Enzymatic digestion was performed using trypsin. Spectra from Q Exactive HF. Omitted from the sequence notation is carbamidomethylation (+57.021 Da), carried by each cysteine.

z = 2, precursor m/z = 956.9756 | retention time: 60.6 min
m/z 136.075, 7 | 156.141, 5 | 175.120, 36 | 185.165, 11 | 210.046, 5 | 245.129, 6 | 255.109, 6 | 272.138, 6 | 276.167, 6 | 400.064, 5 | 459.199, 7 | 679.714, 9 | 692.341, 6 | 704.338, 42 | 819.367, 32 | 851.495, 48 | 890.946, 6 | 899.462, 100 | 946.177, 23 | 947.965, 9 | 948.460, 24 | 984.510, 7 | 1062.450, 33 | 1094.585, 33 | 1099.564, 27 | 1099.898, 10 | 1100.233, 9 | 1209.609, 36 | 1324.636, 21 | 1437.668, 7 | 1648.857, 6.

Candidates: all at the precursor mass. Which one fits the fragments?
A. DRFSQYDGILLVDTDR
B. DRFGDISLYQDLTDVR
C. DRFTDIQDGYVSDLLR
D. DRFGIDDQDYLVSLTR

Answer: D

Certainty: 99%
Matched peaks:
mz,ion
136.08,imm. Y
175.12,y1
255.11,b2-NH3
272.14,b2
276.17,y2
459.20,b4-NH3
704.34,b6
819.37,b7
851.50,y7
890.95,y15-NH3 2+
899.46,y15 2+
947.97,precursor-H2O 2+
948.46,precursor-NH3 2+
1062.45,b9
1094.59,y9
1209.61,y10
1324.64,y11
1437.67,b12